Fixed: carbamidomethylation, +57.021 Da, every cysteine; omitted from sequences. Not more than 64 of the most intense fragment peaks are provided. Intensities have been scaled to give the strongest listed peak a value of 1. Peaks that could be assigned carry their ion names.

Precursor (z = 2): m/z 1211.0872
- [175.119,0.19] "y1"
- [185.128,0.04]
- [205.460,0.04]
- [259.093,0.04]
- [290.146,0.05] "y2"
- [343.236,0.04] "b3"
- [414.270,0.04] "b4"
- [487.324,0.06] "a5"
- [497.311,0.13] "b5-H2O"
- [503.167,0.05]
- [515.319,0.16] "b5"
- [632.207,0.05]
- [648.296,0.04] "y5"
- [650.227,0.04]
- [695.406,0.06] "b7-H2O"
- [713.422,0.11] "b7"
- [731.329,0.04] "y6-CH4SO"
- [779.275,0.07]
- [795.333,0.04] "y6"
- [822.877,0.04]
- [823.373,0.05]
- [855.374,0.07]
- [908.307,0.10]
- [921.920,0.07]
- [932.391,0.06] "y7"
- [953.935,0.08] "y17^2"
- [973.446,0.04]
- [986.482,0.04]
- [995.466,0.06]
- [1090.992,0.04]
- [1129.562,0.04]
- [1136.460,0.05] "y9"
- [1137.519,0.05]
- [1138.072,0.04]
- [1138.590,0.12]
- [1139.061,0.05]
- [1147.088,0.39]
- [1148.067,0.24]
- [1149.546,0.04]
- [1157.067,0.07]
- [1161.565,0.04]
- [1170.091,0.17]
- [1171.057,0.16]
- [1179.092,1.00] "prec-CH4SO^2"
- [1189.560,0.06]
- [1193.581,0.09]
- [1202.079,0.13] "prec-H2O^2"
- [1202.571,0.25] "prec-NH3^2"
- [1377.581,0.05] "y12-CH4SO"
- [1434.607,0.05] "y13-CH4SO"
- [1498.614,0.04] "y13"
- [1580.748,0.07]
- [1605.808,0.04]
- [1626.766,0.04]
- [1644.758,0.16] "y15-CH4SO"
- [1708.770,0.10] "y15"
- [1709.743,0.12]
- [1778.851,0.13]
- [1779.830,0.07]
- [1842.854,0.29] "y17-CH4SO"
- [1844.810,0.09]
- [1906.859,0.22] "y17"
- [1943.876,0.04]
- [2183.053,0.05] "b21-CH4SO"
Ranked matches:
- KLTATPTPLGGM[+15.9949]TGFHM[+15.9949]QTEDR - 0.99
Modified residues: oxidation on M12 and oxidation on M17 | Molecular formula: C102H165N29O35S2 | Explained intensity: 54% | Cleavages seen: 11 of 21 | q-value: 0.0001 | Species: Homo sapiens

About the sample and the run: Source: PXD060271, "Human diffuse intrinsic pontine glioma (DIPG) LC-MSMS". Source species: Homo sapiens. Experimental condition: material: cells; extract: anti-Flag immunoprecipitation. Proteins were subjected to digestion with trypsin. These are HCD spectra acquired on Q Exactive HF.